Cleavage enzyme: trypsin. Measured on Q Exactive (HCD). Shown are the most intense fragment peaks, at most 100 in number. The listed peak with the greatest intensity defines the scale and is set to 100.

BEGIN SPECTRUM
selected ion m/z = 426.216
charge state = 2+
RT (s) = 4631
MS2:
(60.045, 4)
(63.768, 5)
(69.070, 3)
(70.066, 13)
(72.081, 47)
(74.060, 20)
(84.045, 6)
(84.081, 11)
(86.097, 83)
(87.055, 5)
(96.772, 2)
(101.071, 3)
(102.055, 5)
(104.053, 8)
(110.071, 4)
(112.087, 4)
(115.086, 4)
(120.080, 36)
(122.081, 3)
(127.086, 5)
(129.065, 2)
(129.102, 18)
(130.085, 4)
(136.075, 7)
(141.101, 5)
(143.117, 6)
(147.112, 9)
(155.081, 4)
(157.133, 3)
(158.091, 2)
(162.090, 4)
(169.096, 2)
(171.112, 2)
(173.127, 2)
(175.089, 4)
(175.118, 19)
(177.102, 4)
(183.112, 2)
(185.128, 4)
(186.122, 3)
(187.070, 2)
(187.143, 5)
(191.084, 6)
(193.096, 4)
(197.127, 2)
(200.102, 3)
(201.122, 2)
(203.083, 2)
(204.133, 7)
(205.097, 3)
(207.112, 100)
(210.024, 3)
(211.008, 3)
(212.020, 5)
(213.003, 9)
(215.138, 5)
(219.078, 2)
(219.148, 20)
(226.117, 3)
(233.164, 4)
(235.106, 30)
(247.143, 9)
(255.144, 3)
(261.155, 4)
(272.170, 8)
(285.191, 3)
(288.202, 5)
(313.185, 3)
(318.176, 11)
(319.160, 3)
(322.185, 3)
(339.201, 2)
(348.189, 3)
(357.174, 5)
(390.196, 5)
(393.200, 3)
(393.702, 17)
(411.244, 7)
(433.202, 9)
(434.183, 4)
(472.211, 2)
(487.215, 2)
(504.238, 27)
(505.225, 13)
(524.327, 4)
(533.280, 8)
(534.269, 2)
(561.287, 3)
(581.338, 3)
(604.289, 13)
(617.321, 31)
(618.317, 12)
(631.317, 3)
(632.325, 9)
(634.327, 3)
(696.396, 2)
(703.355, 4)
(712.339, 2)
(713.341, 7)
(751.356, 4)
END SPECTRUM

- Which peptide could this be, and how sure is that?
  SFIADGNK
How sure: 99%
Other contenders: -

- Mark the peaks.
  60.05 is a1, 84.08 is Imm-K-17, 86.10 is Imm-L/I, 87.06 is Imm-N, 120.08 is Imm-F, 129.10 is y1-18, 130.09 is y1-17, 147.11 is y1, 157.13 is IA-28 internal, 185.13 is IA internal, 187.07 is AD internal, 207.11 is a2, 235.11 is b2, 261.16 is y2, 318.18 is y3, 348.19 is b3, 357.17 is IADG internal, 433.20 is y4, 487.22 is y5-17, 504.24 is y5, 617.32 is y6

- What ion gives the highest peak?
  m/z 207.112 represents a2, namely the first 2 residues (SF), charge 1+, minus CO.

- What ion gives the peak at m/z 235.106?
  You are looking at b2 at m/z 235.106, which corresponds to the first 2 residues (SF), charge 1+.